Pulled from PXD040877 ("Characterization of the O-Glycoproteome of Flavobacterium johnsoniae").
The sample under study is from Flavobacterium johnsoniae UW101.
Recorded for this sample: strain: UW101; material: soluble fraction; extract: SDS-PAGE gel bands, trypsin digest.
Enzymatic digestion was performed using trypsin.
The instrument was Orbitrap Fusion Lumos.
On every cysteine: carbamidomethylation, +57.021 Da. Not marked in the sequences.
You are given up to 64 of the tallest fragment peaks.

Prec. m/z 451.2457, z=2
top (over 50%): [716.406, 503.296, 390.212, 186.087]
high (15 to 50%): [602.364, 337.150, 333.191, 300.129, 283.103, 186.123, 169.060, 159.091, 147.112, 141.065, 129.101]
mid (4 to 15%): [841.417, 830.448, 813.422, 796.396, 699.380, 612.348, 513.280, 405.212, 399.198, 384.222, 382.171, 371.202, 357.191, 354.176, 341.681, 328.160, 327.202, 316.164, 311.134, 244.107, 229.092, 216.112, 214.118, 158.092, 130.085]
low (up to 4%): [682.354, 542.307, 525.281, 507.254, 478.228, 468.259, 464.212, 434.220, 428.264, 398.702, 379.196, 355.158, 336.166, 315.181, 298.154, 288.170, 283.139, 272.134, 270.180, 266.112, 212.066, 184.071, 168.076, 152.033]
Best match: ANNVLGWK
Estimated confidence: 0.99
Mods: none | Elemental formula: C41H64N12O11 | Calculated monoisotopic mass: 900.4818 Da | Precursor error: -5.4 ppm | Matched intensity: 78% | Bond coverage: 7 of 7 | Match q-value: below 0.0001 | Taxon: Flavobacterium johnsoniae
Peak identities: y1 at 147.11, y2 at 333.19, y3 at 390.21, y4 at 503.30, y5 at 602.36, y6 at 716.41, y7 at 830.45, b2 at 186.09, b3 at 300.13, b4 at 399.20, y1-18 at 129.10, y1-17 at 130.09, y2-18 at 315.18, y2-17 at 316.16, y6-17 at 699.38, y7-17 at 813.42, b2-18 at 168.08, b2-17 at 169.06, b3-17 at 283.10, b4-17 at 382.17, a2 at 158.09, a3 at 272.13, a4 at 371.20, internal NV-28 at 186.12, internal NV at 214.12, internal GW-28 at 216.11, internal NN at 229.09, internal GW at 244.11, internal VLG at 270.18, internal NVL at 327.20, internal NNV at 328.16, internal LGW at 357.19, internal NVLG at 384.22, Imm-W at 159.09